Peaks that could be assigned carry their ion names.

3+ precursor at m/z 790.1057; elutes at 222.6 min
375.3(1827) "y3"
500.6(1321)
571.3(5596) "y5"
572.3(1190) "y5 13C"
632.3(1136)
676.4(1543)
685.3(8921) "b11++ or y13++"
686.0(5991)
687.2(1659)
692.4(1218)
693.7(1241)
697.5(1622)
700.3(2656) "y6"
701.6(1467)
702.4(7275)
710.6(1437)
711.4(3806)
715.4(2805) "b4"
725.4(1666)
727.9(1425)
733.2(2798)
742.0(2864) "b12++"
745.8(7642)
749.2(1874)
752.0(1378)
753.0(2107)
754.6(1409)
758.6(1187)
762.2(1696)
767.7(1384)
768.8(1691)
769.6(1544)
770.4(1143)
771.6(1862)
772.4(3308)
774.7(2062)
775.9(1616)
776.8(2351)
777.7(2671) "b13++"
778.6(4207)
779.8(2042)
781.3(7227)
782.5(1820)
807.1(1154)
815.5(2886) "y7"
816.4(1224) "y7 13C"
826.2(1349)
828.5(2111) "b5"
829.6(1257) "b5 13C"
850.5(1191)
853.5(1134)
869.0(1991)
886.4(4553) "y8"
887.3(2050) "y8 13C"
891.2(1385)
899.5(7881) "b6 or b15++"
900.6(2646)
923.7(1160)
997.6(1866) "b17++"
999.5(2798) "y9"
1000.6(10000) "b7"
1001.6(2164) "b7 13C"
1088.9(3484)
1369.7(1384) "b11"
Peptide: [+229.1629]-MLQLIATPSNALADEPVSIR
Confidence: very high, 99%
Formula: C101[13C]4H179N26[15N]O32S
Monoisotopic mass: 2367.3035 Da
Mass error: -3.5 ppm
Matched intensity: 41%
Bonds covered: 9 of 19
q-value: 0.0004

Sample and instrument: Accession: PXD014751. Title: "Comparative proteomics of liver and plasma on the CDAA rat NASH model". organism=Rattus norvegicus. Conditions of this sample: strain: Han Wistar (RjHan:WI); time: 12 weeks on diet; diet: CDAA and CSAA animals mixed in one TMT plex. Protein cleavage by trypsin. Instrument and fragmentation method: Orbitrap Fusion Lumos, CID. Fragment tolerance: 0.5 m/z.